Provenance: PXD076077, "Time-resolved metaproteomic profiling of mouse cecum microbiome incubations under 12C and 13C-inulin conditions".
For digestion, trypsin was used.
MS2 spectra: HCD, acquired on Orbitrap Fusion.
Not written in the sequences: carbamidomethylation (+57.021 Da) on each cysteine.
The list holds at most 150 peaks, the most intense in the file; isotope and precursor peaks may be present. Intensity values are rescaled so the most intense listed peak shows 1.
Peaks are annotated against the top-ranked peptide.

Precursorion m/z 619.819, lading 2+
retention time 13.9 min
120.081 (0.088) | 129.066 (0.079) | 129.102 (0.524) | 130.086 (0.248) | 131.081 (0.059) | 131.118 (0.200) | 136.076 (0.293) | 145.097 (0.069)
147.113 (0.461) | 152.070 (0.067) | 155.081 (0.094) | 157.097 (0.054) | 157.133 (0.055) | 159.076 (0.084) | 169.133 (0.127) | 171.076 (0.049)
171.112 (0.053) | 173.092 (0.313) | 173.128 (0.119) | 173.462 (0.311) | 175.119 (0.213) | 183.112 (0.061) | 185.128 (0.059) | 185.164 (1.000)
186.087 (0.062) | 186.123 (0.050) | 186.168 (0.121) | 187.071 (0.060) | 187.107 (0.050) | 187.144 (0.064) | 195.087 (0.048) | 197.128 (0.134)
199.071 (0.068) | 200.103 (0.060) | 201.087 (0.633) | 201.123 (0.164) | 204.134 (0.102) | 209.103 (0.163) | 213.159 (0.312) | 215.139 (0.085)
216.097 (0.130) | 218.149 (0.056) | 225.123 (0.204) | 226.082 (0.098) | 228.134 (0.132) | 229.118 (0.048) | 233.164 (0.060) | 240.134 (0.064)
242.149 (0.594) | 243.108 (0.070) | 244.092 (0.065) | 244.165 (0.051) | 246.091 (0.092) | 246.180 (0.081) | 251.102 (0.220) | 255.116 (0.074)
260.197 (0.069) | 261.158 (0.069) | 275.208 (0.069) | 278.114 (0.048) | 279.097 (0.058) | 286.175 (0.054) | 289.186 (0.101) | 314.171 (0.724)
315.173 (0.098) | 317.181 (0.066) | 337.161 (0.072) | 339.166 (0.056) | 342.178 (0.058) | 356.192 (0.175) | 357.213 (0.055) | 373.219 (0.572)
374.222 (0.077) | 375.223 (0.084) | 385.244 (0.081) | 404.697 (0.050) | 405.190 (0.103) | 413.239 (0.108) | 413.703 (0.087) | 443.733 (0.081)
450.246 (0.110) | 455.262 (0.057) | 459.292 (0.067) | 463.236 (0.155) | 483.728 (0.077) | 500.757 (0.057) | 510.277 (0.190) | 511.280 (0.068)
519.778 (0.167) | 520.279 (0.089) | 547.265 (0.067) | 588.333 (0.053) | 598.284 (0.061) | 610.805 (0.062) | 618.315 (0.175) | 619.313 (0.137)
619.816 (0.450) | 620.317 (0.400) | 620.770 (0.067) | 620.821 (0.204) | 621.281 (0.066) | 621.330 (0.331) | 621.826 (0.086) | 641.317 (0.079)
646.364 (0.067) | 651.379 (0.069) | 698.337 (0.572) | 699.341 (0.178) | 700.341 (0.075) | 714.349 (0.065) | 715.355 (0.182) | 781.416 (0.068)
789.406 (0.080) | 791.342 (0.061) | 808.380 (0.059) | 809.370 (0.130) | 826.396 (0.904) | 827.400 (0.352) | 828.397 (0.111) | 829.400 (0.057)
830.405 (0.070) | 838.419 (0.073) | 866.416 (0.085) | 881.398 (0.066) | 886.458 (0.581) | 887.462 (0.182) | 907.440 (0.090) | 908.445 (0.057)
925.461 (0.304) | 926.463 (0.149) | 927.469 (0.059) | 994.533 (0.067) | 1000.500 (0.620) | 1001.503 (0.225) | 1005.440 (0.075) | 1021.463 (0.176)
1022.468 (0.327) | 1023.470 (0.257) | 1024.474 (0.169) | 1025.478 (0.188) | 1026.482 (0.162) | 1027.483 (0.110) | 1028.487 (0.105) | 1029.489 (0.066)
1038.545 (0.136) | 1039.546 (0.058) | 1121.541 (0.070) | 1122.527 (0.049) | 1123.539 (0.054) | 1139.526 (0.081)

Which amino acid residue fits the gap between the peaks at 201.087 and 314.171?
Delta = 113.084; match: leucine or isoleucine (L/I) (residue mass 113.084).

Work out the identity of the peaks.
a2 = 173.09, y1 = 175.12, b2 = 201.09, a3 = 286.18, b3 = 314.17, b3 M+1 = 315.17, y3-NH3 = 356.19, y3 = 373.22, y3 M+1 = 374.22, a4 = 385.24, y7-H2O++ = 404.70, y7-NH3++ = 405.19, b4 = 413.24, y7++ = 413.70, y8++ = 463.24, y4 = 510.28, y4 M+1 = 511.28, y9++ = 519.78, y9++ M+1 = 520.28, precursor++ = 619.82, precursor++ M+1 = 620.32, precursor++ M+2 = 620.82, y5 = 641.32, y6 = 698.34, y6 M+1 = 699.34, y6 M+2 = 700.34, y7-H2O = 808.38, y7-NH3 = 809.37, y7 = 826.40, y7 M+1 = 827.40, y7 M+2 = 828.40, y7 M+3 = 829.40, a8 = 838.42, b8 = 866.42, y8 = 925.46, y8 M+1 = 926.46, y8 M+2 = 927.47, y9 = 1038.55, y9 M+1 = 1039.55

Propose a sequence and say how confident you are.
AELVQGMHPTR (secure, 99%)

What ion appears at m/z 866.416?
The ion observed at m/z 866.416 is b8. It represents the first 8 residues (AELVQGMH), charge 1+.

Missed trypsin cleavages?
No, none.